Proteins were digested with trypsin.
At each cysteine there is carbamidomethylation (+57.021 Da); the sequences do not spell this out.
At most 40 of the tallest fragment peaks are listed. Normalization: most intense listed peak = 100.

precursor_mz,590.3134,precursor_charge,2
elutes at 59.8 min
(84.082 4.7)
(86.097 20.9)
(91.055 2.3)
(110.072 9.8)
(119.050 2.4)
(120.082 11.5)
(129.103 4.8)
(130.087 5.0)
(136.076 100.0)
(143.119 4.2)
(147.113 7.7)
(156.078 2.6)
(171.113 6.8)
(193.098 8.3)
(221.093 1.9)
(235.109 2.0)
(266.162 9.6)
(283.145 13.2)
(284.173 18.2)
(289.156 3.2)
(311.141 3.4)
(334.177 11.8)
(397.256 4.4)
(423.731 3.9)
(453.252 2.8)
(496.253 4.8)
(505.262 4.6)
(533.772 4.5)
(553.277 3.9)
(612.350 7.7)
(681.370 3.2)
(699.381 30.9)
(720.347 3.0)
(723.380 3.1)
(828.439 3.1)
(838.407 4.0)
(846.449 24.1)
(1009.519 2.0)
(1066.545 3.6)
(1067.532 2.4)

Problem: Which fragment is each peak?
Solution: 84.08 imm(K-NH3); 86.10 imm(L/I); 110.07 imm(H); 120.08 imm(F); 129.10 y1-H2O; 130.09 y1-NH3; 136.08 imm(Y); 143.12 a2; 147.11 y1; 171.11 b2; 193.10 int. GY-CO; 221.09 int. GY; 235.11 int. FS; 266.16 y2-H2O; 283.15 int. YF-CO; 284.17 y2; 311.14 int. YF; 334.18 b3; 397.26 y3; 423.73 y7++; 496.25 y8-H2O++; 505.26 y8++; 533.77 y9++; 612.35 y5; 681.37 y6-H2O; 699.38 y6; 828.44 y7-H2O; 846.45 y7; 1009.52 y8; 1066.55 y9

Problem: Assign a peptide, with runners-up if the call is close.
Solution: LGYFSSQIHK (very strong, 99%)

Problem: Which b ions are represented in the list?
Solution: b2 and b3.

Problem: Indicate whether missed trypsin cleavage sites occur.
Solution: No site was missed.